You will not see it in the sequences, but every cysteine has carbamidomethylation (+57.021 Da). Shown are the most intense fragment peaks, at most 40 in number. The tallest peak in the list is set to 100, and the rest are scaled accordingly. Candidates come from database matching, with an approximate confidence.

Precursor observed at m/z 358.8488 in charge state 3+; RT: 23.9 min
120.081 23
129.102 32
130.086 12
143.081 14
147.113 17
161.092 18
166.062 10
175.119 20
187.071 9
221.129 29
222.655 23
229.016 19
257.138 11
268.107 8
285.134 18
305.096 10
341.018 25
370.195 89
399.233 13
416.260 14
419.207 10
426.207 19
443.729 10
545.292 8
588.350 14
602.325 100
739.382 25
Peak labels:
| m/z | ion |
|---|---|
| 120.081 | imm F |
| 161.092 | a2 |
| 175.119 | y1 |
| 187.071 | int(GE) |
| 257.138 | int(FH-CO) |
| 285.134 | int(FH) |
| 370.195 | y6++ |
| 399.233 | y3-NH3 |
| 416.260 | y3 |
| 443.729 | y7++ |
| 602.325 | y5 |
| 739.382 | y6 |
Top hit: STFHGEQLR 0.99
PTMs: none; Molecular formula: C46H71N15O15; Calculated monoisotopic mass: 1073.5254 Da; Bond coverage: 5 of 8; Observed mass: 1073.525 Da; Order taken from the database: S1-T2, G5-E6, Q7-L8

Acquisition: Sample organism: Homo sapiens. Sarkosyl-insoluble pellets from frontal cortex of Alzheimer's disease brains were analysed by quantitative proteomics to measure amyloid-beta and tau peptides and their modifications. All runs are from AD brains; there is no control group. Recorded for this sample: material: frontal cortex; clinical group: Alzheimer's disease. Proteolytic enzyme: trypsin. The peptide ions were fragmented by HCD; the mass spectrometer was Orbitrap Eclipse.